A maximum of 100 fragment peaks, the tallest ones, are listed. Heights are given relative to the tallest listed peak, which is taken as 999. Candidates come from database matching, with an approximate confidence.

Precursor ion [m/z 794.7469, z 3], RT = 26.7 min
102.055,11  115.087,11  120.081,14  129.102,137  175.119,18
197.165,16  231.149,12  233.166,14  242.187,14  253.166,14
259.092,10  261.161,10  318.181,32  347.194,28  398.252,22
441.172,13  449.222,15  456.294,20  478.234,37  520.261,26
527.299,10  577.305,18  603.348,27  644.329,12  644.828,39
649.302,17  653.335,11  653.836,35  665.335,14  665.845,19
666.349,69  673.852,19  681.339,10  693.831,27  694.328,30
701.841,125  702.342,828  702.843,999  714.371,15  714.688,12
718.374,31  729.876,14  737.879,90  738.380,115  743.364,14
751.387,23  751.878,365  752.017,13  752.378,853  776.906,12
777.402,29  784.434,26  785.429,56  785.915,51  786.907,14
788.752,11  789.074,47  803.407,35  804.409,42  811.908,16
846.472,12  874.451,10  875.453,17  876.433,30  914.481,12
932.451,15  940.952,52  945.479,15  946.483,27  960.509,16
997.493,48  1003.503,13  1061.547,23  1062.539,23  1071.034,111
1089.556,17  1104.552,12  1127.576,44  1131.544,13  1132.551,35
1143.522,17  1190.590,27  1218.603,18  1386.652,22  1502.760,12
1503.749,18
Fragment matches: y1 = 175.119; y5 = 603.348; y6 = 718.374; y7 = 846.472; y8 = 960.509; y9 = 1089.556; y10 = 1218.603; y11(2+) = 673.852; y12(2+) = 738.380; y13(2+) = 811.908; y14(2+) = 876.433; y16(2+) = 997.493; y17(2+) = 1071.034; y18(2+) = 1127.576; b2 = 242.187; b18(2+) = 1104.552; y11-17(2+) = 665.335; b15-17(2+) = 932.451; precursor-18(3+) = 788.752; precursor-17(3+) = 789.074; imm(E) = 102.055; imm(F) = 120.081
Possible peptides:
* KLFIEEFEKEENKDTEVVR 50%
* KLFLEEFEKEENKDTEVVR 50%
Leucine and isoleucine cannot be told apart here.
Precursor neutral mass: 2381.219 Da

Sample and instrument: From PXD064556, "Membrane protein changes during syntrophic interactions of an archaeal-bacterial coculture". The study covers Nitratidesulfovibrio vulgaris str. Hildenborough and Methanococcus maripaludis S2. Sample details: treatment: monoculture; material: whole cells; medium: CCMA medium, anaerobic, 37 °C; time: stationary phase. Digestion protease: trypsin. Note that the data were acquired on Orbitrap Exploris 480 with HCD fragmentation.